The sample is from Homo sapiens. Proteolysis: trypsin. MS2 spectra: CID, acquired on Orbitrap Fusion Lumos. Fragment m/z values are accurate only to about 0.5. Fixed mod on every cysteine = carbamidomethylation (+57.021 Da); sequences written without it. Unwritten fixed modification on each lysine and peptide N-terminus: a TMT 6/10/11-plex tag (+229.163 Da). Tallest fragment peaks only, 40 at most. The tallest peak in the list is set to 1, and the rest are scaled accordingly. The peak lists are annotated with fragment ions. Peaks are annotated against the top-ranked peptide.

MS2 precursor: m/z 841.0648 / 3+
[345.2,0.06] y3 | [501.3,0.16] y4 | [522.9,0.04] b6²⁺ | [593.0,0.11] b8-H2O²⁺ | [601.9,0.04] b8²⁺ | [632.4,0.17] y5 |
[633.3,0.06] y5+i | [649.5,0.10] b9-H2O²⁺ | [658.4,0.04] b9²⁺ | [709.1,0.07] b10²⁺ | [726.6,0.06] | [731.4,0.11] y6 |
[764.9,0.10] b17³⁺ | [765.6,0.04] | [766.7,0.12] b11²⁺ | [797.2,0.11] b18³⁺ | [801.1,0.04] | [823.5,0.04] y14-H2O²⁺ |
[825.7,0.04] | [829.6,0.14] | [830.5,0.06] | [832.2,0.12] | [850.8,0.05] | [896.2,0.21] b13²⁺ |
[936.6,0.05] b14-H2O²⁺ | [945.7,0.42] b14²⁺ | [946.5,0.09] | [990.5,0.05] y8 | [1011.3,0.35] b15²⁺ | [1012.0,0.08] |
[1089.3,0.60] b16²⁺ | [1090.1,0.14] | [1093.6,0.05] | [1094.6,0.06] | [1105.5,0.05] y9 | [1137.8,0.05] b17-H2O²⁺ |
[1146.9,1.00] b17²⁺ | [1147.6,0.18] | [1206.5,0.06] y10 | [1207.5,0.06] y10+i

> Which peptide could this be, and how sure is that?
{"SHFEQWGTLTDCVVMRDPN": "99%"}

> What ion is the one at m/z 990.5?
Identity of m/z 990.5: y8 - the last 8 residues (CVVMRDPN), charge 1+.